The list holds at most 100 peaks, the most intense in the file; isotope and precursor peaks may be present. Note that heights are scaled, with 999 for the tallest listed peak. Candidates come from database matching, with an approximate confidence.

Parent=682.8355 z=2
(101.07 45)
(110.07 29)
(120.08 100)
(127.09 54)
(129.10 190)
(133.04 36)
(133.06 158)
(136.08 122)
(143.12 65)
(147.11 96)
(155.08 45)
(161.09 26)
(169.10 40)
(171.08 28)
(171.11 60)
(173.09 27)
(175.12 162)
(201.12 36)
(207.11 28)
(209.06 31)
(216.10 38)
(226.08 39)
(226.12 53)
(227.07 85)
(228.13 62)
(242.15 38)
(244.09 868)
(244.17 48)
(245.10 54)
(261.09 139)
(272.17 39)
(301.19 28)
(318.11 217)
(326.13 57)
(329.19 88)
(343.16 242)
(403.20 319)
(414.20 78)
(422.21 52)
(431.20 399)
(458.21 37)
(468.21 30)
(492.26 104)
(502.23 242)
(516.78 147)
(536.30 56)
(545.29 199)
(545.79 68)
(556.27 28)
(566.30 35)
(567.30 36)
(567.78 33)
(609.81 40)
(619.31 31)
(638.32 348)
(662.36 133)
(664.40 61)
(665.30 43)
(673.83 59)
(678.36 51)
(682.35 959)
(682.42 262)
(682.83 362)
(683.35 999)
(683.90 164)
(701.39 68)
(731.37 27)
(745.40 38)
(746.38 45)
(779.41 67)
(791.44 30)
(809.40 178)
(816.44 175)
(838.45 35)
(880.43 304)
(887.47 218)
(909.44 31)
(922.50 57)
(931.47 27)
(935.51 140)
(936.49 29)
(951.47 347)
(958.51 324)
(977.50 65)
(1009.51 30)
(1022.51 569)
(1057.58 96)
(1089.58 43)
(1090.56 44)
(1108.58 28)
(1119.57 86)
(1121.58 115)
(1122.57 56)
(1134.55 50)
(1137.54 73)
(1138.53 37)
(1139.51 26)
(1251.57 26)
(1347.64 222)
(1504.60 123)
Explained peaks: 175.12 is y1; 272.17 is y2; 329.19 is y3; 492.26 is y4; 662.36 is y6; 809.40 is y7; 880.43 is y8; 951.47 is y9; 1022.51 is y10; 1121.58 is y11; 244.09 is b2; 343.16 is b3; 414.20 is b4; 556.27 is b6; 745.40 is y7-CH4SO; 816.44 is y8-CH4SO; 887.47 is y9-CH4SO; 958.51 is y10-CH4SO; 1057.58 is y11-CH4SO; 226.08 is b2-H2O; 227.07 is b2-NH3; 326.13 is b3-NH3; 468.21 is b5-NH3; 216.10 is a2; 673.83 is precursor-H2O^2; 682.83 is precursor^2; 242.15 is internal VAA; 101.07 is immonium Q; 136.08 is immonium Y; 245.10 is b2 iso1
Leading candidate: DQVAAAM(ox)GIYGPR [confident, 99%]
PTMs: oxidation on M7; Theoretical neutral mass: 1363.6554 Da; Precursor error: +0.7 ppm; Order not shown by the fragments: D1-Q2, G8-I9

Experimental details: The sample was obtained from Nicotiana benthamiana. Formaldehyde-fixed leaves; FANS then FAPS of CoilinA-GFP particles, ultracentrifugation; or TurboID biotin labelling with streptavidin enrichment. SDS-PAGE in-gel digestion, C18 StageTips; nanoLC-MS/MS on Exploris 480 (top20 HCD) or Q Exactive HF (top7). Sample conditions: material: leaf nuclear fractions and isolated Cajal bodies; extract: fluorescence-activated sorted nuclei and particles, crosslink reversed; method: label-free, Orbitrap Exploris 480, top20 HCD; pooled peak list. Digestion: trypsin. Fragment peaks have been charge-reduced to 1+ wherever their charge could be determined.